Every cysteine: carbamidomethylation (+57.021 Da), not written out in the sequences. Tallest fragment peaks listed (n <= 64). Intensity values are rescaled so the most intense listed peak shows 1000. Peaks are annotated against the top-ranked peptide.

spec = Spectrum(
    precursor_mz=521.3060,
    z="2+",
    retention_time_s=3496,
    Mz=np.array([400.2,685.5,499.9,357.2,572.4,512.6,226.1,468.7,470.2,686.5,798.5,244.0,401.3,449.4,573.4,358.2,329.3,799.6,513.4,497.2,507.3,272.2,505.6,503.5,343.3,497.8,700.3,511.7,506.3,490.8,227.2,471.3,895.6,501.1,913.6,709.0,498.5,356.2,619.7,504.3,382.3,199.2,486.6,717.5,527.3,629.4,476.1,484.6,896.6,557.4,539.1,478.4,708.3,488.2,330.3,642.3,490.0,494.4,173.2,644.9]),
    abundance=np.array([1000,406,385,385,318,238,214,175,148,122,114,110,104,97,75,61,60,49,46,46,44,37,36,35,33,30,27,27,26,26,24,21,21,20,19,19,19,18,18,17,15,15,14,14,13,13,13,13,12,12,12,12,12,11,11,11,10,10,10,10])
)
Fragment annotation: 400.2 = y3 +PRK, 572.4 = y5 +GD, 685.5 = y6 +I, 343.3 = y6++, 798.5 = y7 +I, 449.4 = y8++ +V, 244.0 = b2 +(carb)-TV, 357.2 = b3 +I, 470.2 = b4 +I, 895.6 = b8, 497.2 = y4-H2O, 226.1 = b2-H2O, 329.3 = a3, 512.6 = precursor-H2O++, 358.2 = b3 13C, 401.3 = y3 13C, 471.3 = b4 13C, 573.4 = y5 13C, 686.5 = y6 13C, 799.6 = y7 13C, 896.6 = b8 13C
Proposed peptide: (carb)-TVIIGDPRK [90%]
Mods: carbamylation on the N-terminus; Theoretical neutral mass: 1040.5978 Da; Matched intensity: 74%; Source protein: Leucine dehydrogenase (yqiT, P54531); Protein's organism: Bacillus subtilis; Measured neutral mass: 1040.597 Da; Order taken from the database: G5-D6, P7-R8

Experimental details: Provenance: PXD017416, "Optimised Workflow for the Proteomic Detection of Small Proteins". Sample from Bacillus subtilis subsp. subtilis str. 168. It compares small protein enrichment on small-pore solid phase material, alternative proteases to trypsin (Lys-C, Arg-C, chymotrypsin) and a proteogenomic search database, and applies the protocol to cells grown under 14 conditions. Experimental condition: strain: 168 trp+; material: cells; extract: Lys-C digest; method: LTQ Orbitrap Elite, CID. Proteolytic enzyme: trypsin. MS2 fragmentation method: CID. Expect fragment mass errors of up to 0.5 m/z.